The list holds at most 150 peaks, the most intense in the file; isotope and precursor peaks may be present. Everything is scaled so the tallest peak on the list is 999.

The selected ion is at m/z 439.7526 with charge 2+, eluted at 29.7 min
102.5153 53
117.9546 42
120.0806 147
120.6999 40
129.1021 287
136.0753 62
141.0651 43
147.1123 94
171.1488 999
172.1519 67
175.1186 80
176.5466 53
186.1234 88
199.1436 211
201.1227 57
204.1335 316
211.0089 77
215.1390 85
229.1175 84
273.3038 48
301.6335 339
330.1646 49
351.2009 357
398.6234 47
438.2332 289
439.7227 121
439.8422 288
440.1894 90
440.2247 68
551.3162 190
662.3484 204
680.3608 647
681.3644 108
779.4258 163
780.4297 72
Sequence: VVELSFGK, probability 99%
Precursor mass error: -0.3 ppm
Cleavages seen: 6 of 7
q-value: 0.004
Interpreted peaks: imm(F) = 120.0806 | y1-H2O = 129.1021 | y1 = 147.1123 | a2 = 171.1488 | a2 13C = 172.1519 | y2-H2O = 186.1234 | b2 = 199.1436 | int(LS) = 201.1227 | y2 = 204.1335 | int(VE) = 229.1175 | int(ELS) = 330.1646 | y3 = 351.2009 | y5 = 551.3162 | y6-H2O = 662.3484 | y6 = 680.3608 | y6 13C = 681.3644 | y7 = 779.4258 | y7 13C = 780.4297

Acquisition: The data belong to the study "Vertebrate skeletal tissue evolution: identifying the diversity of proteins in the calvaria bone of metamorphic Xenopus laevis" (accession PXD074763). Sample: Xenopus laevis. Sample details: material: calvaria bone (frontoparietal); time: stage NF60 (metamorphic tadpole). The protease used was trypsin. Spectra from Q Exactive HF-X, fragmentation method HCD.